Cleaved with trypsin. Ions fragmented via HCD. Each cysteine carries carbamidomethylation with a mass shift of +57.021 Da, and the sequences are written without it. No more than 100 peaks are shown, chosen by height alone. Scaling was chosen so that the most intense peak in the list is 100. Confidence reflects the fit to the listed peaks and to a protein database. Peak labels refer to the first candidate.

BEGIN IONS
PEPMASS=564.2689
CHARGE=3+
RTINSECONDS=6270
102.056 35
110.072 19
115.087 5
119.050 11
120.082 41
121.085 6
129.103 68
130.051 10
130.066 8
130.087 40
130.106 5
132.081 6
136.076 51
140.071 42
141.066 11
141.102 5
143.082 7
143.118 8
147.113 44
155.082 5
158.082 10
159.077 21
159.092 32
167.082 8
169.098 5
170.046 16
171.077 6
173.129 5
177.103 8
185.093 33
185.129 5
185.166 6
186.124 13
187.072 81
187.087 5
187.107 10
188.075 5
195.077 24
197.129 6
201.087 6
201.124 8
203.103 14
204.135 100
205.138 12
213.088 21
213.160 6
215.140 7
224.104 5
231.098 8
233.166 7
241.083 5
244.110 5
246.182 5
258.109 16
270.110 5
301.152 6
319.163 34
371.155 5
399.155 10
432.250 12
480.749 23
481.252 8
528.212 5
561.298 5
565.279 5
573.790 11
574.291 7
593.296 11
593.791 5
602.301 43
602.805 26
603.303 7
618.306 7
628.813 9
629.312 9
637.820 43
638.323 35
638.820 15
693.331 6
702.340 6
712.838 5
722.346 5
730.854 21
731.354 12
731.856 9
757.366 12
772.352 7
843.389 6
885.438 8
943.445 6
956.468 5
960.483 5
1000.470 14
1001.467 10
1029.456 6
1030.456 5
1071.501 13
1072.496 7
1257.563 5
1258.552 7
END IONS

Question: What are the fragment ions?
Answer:
102.056 a1
129.103 y1-H2O
130.087 y1-NH3
141.066 int(TG-H2O)
147.113 y1
159.077 int(TG)
159.092 Imm-W
186.124 y2-H2O
187.072 int(GE)
187.107 y2-NH3
188.075 int(GE) iso1
201.087 int(EA)
203.103 a2
204.135 y2
205.138 y2 iso1
213.088 b2-H2O
231.098 b2
244.110 int(GW)
258.109 int(GEA)
270.110 b3-H2O
301.152 y3-H2O
319.163 y3
399.155 b4-H2O
432.250 y4
480.749 y8^2+
481.252 y8^2+ iso1
573.790 y9^2+
574.291 y9^2+ iso1
593.296 y10-H2O^2+
602.301 y10^2+
602.805 y10^2+ iso1
603.303 y10^2+ iso2
618.306 y6
628.813 y11-H2O^2+
629.312 y11-H2O^2+ iso1
637.820 y11^2+
638.323 y11^2+ iso1
638.820 y11^2+ iso2
693.331 y12-H2O^2+
702.340 y12^2+
722.346 y13-NH3^2+
730.854 y13^2+
731.354 y13^2+ iso1
731.856 y13^2+ iso2

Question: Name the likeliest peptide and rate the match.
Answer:
* ETGEAGWWRGELN[Deamidated]GK (0.99)